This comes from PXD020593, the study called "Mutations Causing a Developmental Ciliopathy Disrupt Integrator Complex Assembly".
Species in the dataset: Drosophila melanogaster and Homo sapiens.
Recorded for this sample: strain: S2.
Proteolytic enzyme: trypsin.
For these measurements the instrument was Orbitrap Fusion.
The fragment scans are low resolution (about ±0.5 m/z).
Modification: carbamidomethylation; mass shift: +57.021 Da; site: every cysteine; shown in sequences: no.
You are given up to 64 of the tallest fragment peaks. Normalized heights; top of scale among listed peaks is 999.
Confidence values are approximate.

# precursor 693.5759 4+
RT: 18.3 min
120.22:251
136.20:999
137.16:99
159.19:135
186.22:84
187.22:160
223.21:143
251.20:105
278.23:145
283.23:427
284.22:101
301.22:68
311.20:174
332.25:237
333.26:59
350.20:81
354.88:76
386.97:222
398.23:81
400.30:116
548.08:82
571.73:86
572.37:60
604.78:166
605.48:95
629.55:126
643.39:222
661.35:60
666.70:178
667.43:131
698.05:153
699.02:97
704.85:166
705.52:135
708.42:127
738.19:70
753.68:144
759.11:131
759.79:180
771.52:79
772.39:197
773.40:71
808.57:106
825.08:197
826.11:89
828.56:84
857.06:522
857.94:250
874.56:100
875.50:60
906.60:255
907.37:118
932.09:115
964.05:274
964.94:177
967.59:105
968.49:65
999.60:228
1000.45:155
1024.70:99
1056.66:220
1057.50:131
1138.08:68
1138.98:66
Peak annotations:
ion	m/z
y3	400.30
y6	772.39
y6++	386.97
y11++	629.55
y12++	698.05
y13++	771.52
y14++	828.56
y15++	857.06
y15+++	571.73
y16++	906.60
y16+++	604.78
y17++	964.05
y18++	999.60
y19++	1056.66
y19+++	704.85
y20++	1138.08
b2	187.22
b3	350.20
b17++	932.09
b3-H2O	332.25
a2	159.19
imm(F)	120.22
imm(Y)	136.20
y6 isotope	773.40
Putative IDs:
- VSYFYNADVGNFHYGAGHPM[Oxidation]KPQR - very strong
Modified residues: oxidation on M20
Chemical formula: C126H175N35O35S
Monoisotopic mass: 2770.2711 Da
Precursor error: +1.2 ppm
Intensity explained: 50%
Bond coverage: 15 of 23
Protein: Histone deacetylase (HDAC3, Q9VNC2)
Location: 6-29
Observed mass: 2770.274 Da
Order taken from the database: V1-S2, Y14-G17, P19-K21, P22-R24